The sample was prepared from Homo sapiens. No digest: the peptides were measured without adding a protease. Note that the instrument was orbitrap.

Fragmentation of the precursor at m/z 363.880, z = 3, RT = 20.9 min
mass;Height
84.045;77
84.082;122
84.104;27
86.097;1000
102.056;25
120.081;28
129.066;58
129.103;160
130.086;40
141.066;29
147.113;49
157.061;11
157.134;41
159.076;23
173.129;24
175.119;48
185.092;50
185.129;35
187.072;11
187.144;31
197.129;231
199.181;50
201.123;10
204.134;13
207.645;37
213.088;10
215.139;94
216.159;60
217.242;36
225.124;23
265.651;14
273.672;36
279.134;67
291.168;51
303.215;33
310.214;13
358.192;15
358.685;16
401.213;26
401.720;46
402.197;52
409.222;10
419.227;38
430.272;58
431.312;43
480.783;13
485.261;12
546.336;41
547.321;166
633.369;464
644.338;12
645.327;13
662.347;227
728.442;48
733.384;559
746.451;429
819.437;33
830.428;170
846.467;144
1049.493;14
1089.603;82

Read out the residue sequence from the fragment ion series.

From precursor m/z 363.880 and charge 3+, the neutral mass comes to 1088.618 Da.

In the y series, reading runs from the C-terminus and begins at water plus a proton (19.018):
y1 175.119: +156.101 = R
y2 303.215: +128.096 = K
y3 431.312: +128.097 = K
y4 546.336: +115.024 = D
y5 633.369: +87.033 = S
y6 746.451: +113.082 = L/I
Step from the last y ion to MH+: 343.17 = a gap (residues unknown)

These singly charged ions give only part of the sequence: (343.17 Da)LSDKKR. I and L are not distinguished.

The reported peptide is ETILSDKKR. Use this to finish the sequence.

- ETI: calculated 343.174, observed 343.17
Its calculated mass is 1088.619 Da, and the precursor gives 1088.618.

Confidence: near certain, 99%
Peak identities: 86.097 = immonium L/I; 633.369 = y5; 746.451 = y6; 197.129 = int TI-H2O; 84.082 = immonium K-NH3; 215.139 = int TI; 84.045 = immonium E-H2O; 216.159 = y3^2+; 430.272 = y7^2+; 728.442 = y6-H2O; 175.119 = y1; 431.312 = y3; 546.336 = y4; 207.645 = y3-NH3^2+; 273.672 = y4^2+; 303.215 = y2; 187.144 = int TI-CO; 102.056 = a1; 173.129 = int LS-CO; 201.123 = int LS; 213.088 = b2-H2O
Apparently also in the isolation window: EIIADKQSGK/3 at m/z 363.54, with 147.113 = y1; 204.134 = y2; 291.168 = y3; 419.227 = y4; 547.321 = y5; 662.347 = y6; 733.384 = y7; 846.467 = y8